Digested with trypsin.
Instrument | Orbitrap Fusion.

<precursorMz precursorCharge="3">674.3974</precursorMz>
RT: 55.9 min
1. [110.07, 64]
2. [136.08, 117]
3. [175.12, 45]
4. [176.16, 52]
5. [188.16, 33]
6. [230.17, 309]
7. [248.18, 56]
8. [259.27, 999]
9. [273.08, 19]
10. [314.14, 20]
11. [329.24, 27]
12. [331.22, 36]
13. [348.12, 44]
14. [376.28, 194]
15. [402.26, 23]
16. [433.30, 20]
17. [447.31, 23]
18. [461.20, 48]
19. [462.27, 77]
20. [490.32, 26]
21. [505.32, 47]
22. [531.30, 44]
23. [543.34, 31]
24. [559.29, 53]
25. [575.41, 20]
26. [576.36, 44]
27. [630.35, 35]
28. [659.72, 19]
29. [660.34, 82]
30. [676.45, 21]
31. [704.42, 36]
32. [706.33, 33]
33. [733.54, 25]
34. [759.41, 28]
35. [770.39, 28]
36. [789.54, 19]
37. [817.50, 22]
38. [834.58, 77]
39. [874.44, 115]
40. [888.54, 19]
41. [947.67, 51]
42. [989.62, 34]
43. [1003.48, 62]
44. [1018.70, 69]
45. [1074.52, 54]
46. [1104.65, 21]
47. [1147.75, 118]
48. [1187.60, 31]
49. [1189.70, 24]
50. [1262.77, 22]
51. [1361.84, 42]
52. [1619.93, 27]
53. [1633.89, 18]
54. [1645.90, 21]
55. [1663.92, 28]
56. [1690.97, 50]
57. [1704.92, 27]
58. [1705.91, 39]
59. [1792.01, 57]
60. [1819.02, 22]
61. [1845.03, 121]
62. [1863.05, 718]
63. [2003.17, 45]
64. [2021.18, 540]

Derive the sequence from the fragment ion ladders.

Precursor (3+) at m/z 674.3974: neutral mass 2020.170 Da.

y series, C-terminal end first, starting from the mass of water plus a proton (19.018):
y1 376.28: +357.26 = K(+229.16)
y2 733.54: +357.26 = K(+229.16)
y3 834.58: +101.04 = T
y4 947.67: +113.09 = L/I
y5 1018.70: +71.03 = A
y6 1147.75: +129.05 = E
y7 1262.77: +115.02 = D
y8 1361.84: +99.07 = V
y10 1619.93: +258.09 = maybe E + E
y11 1690.97: +71.04 = A
Beyond the last y ion, up to the whole peptide (MH+): 330.21 = T with the terminal +229.16

The b ions, taken from the N-terminus, build up from a proton (1.007):
b1 331.22: +330.21 = T with the terminal +229.16
b2 402.26: +71.04 = A
b3 531.30: +129.04 = E
b4 660.34: +129.04 = E
b5 759.41: +99.07 = V
b6 874.44: +115.03 = D
b7 1003.48: +129.04 = E
b8 1074.52: +71.04 = A
b9 1187.60: +113.08 = L/I
b11 1645.90: +458.30 = a gap consistent with K(+229.16) + T
Beyond the last b ion, up to the whole peptide (MH+, less water): 357.27 = K(+229.16)

Assigned peptide [+229.1629]-TAEEVDEALTK[+229.1629]K[+229.1629], theoretical mass 2020.166 Da. Caveat: nothing in these steps tells L from I.

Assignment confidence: very strong
Fragment ions:
- 230.17: cleaved tag
- 331.22: b1
- 376.28: y1
- 402.26: b2
- 531.30: b3
- 660.34: b4
- 733.54: y2
- 759.41: b5
- 834.58: y3
- 874.44: b6
- 947.67: y4
- 1003.48: b7
- 1018.70: y5
- 1074.52: b8
- 1147.75: y6
- 1187.60: b9
- 1262.77: y7
- 1361.84: y8
- 1619.93: y10
- 1645.90: b11
- 1690.97: y11
- 2021.18: precursor